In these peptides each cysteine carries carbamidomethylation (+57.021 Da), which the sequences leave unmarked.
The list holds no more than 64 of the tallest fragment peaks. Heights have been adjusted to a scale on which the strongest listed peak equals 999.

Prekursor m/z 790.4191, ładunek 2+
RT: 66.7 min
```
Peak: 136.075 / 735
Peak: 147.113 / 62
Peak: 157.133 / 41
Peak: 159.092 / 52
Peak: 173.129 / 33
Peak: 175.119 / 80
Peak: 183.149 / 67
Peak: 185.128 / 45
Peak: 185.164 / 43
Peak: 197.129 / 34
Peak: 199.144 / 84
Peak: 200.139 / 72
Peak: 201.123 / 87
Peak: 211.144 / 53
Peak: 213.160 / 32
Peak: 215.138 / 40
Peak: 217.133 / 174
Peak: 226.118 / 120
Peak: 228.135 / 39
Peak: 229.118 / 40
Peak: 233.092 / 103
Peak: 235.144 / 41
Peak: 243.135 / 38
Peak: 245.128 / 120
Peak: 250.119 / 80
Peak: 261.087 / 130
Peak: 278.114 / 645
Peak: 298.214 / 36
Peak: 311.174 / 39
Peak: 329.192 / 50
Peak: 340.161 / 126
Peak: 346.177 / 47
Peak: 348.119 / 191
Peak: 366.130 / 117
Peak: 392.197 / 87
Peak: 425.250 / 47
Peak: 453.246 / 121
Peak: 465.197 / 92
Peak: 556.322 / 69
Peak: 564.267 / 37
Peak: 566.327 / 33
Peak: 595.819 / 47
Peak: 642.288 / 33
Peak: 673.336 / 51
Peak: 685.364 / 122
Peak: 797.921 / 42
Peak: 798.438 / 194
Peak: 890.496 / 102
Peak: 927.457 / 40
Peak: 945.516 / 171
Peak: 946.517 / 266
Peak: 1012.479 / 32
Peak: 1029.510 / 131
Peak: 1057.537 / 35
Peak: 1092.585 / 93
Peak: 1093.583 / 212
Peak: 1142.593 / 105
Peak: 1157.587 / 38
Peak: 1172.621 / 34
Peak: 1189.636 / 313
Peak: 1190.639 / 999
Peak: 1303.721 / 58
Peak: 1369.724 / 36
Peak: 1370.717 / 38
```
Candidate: YNLPFFLENLGPR, probability 0.98
Formula: C76H110N18O19
Theoretical neutral mass: 1578.8195 Da
Precursor error: +2.6 ppm
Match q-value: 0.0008
Neutral mass: 1578.824 Da
Marked peaks: 136.075 imm(Y) | 175.119 y1 | 250.119 a2 | 261.087 b2-NH3 | 278.114 b2 | 329.192 y3 | 392.197 PFF internal | 425.250 y4-NH3 | 556.322 y5 | 685.364 y6 | 945.516 y8 | 1092.585 y9 | 1189.636 y10

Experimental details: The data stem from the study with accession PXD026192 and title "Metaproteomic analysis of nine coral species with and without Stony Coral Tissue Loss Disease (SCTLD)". Recorded for this sample: organism: Meandrina meandrites; material: coral nubbin (tissue with skeleton). The proteins were cleaved with trypsin. Measured on Orbitrap Fusion Lumos.